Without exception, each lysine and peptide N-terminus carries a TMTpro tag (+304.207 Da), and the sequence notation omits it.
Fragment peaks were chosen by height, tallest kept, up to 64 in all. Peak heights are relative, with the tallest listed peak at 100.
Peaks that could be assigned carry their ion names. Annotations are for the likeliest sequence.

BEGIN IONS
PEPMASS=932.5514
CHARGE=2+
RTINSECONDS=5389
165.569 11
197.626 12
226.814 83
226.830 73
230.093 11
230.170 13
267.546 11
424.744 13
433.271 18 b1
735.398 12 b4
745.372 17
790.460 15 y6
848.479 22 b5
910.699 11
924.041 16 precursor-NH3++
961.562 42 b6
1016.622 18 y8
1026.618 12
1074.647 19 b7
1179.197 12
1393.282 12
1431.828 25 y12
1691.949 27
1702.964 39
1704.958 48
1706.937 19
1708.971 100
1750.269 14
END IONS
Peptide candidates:
1) QSNTLLIFINQIR: 0.90
PTMs: only the fixed ones
Elemental formula: C78[13C]7H143N21[15N]2O23
Explained intensity: 26%
Bond coverage: 5 of 12
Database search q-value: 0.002
Precursor neutral mass: 1863.088 Da
Residues whose order the peaks leave open: S2-T4, F8-R13

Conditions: The proteins were cleaved with trypsin. The measurements were made on Orbitrap Fusion Lumos.